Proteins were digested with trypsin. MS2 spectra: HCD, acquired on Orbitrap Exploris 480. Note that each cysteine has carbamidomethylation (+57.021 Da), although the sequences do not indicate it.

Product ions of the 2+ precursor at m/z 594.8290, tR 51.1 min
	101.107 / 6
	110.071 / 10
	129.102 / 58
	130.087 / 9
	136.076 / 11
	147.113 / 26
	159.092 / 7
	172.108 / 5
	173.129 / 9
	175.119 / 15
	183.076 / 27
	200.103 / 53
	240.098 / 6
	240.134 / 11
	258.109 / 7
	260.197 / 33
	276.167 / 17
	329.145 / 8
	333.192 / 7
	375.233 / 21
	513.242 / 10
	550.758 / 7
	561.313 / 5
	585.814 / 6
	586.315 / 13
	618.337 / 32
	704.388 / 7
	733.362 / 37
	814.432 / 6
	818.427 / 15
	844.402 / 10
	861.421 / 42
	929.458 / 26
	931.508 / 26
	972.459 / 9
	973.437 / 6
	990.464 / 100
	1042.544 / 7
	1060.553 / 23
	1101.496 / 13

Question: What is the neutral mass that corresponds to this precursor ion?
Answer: (m/z − 1.00728) × 2 = 1187.643 Da.

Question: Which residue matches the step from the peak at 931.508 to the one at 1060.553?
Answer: The gap amounts to 129.045; the matching residue is glutamate (E) at residue mass 129.043.

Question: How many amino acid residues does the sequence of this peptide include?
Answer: The peptide has 10 residues.

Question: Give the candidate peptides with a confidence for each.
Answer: KEINTLDDLK (confidence 99%)

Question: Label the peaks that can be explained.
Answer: 101.107 (a1), 129.102 (y1-18), 130.087 (y1-17), 147.113 (y1), 240.134 (b2-18), 260.197 (y2), 586.315 (b5), 704.388 (y6), 814.432 (b7), 818.427 (y7), 929.458 (b8), 931.508 (y8), 1042.544 (b9), 1060.553 (y9)
Another precursor seems to contribute: AQEQDGWVTR (2+), giving 175.119 (y1), 200.103 (b2), 276.167 (y2), 329.145 (b3), 375.233 (y3), 561.313 (y4), 618.337 (y5), 733.362 (y6), 861.421 (y7), 990.464 (y8)